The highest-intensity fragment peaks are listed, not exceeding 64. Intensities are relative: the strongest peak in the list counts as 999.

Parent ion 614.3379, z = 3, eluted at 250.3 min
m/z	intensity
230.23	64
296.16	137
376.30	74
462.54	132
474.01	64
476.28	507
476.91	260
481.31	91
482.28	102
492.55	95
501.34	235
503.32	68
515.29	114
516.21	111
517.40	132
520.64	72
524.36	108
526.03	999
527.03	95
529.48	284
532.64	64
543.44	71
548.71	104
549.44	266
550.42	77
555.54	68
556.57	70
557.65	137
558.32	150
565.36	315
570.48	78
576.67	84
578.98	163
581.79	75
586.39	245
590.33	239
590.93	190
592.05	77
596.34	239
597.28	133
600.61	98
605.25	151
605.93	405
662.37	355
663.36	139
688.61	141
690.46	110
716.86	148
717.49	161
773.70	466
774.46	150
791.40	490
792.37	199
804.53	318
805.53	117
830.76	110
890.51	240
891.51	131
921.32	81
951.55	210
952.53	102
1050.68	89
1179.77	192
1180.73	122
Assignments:
296.16 y(2)
476.28 b(6)(2+)
526.03 b(7)(2+)
565.36 y(5)
590.33 b(8)(2+)
662.37 y(6)
663.36 y(6) 13C
688.61 b(10)(2+)
690.46 b(4)
716.86 b(11)(2+)
773.70 b(12)(2+)
791.40 y(7)
792.37 y(7) 13C
804.53 b(5)
805.53 b(5) 13C
830.76 b(13)(2+)
890.51 y(8)
891.51 y(8) 13C
951.55 b(6)
952.53 b(6) 13C
1050.68 b(7)
1179.77 b(8)
1180.73 b(8) 13C
Call: [+229.1629]-LYLANFVEPVGLNY (very strong, 99%)
Mods: a TMT 6/10/11-plex tag on the N-terminus
Backbone bonds with an ion: 10 of 13
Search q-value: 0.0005
Source protein: Peroxisomal acyl-coenzyme A oxidase 1 (Acox1, P07872)
Measured neutral mass: 1839.992 Da
Order not fixed by the main ion series: L1-A4

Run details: Source species: Rattus norvegicus. Conditions of this sample: strain: Han Wistar (RjHan:WI); time: 12 weeks on diet; diet: CDAA and CSAA animals mixed in one TMT plex. Protease used: trypsin. Mass spectrometer Orbitrap Fusion Lumos, fragmentation CID. Fragment m/z values are accurate only to about 0.5.